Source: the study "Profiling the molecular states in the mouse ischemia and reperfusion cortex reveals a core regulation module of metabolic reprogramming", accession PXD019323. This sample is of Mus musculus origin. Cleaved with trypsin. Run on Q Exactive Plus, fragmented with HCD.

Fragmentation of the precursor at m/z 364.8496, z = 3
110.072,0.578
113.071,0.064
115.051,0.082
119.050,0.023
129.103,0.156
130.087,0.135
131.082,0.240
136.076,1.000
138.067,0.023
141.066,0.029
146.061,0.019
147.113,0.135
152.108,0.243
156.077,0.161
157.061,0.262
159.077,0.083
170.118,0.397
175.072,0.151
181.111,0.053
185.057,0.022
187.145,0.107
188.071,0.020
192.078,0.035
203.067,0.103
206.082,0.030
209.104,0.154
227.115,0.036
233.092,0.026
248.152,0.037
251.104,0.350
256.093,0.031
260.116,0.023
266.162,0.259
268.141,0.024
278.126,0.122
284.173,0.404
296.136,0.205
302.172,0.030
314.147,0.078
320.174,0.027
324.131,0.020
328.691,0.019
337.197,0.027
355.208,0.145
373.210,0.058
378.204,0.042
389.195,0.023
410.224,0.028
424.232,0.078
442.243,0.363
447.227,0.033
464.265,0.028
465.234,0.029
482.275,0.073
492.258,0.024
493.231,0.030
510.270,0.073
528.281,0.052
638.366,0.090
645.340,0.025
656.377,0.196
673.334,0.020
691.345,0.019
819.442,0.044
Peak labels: 147.113: y1 +K, 284.173: y2 +H, 355.208: y3 +A, 442.243: y4 +S, 656.377: y5 +K(+86.04), 328.691: y5++, 819.442: y6 +Y, 410.224: y6++, 159.077: b2 +AS, 129.103: y1-H2O, 130.087: y1-NH3, 266.162: y2-H2O, 337.197: y3-H2O, 424.232: y4-H2O, 638.366: y5-H2O, 320.174: y5-NH3++, 141.066: b2-H2O, 256.093: b3-H2O, 131.082: a2, 175.072: internal SD-CO, 181.111: internal AH-CO, 185.057: internal SD-H2O, 203.067: internal SD, 209.104: internal AH, 278.126: internal SAH-H2O, 296.136: internal SAH, 302.172: internal K(+86.04)S, 373.210: internal K(+86.04)SA, 378.204: internal YK(+86.04), 447.227: internal YK(+86.04)S-H2O, 465.234: internal YK(+86.04)S, 493.231: internal DYK(+86.04), 510.270: internal K(+86.04)SAH, 110.072: H immonium, 136.076: Y immonium
ID: ASDYK(+86.04)SAHK
Confidence: good
Mods: hydroxyisobutyrylation on K5
Calculated mass: 1091.5247 Da
Error: +2.0 ppm
Cleavages seen: 7 of 8
Precursor neutral mass: 1091.527 Da
Stretches of unproven order: A1-S2